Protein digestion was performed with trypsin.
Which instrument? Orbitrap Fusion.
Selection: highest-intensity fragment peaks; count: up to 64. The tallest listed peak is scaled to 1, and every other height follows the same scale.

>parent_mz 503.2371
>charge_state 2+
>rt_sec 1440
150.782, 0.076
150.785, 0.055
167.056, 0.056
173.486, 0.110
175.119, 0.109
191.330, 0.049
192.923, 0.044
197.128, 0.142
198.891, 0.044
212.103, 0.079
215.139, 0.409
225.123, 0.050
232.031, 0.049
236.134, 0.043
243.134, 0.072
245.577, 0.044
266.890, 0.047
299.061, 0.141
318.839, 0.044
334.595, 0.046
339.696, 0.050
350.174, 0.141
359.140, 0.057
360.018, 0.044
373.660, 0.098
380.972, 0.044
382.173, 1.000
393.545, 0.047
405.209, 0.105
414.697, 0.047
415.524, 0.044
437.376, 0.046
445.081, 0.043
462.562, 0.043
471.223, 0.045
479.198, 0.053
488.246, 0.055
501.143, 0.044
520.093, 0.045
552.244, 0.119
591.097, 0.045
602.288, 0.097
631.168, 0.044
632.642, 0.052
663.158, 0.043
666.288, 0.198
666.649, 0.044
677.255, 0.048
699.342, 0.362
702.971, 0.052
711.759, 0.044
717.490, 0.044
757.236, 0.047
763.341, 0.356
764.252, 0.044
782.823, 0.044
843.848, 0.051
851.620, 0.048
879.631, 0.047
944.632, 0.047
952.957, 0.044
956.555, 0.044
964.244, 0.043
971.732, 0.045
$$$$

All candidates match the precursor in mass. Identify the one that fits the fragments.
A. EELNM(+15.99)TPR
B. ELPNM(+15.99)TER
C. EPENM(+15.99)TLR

Candidate B, ELPNM(+15.99)TER. Matched b and y ions stand at 1 for A, 7 for B and 1 for C.

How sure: firm
Annotation: y1 175.119, int. PN 212.103, a2 215.139, b2-18 225.123, b2 243.134, y6-64^2+ 350.174, int. PNM(+15.99) 359.140, y6-17^2+ 373.660, y6^2+ 382.173, y3 405.209, y4-64 488.246, y4 552.244, y5-64 602.288, y5 666.288, y6-64 699.342, y6 763.341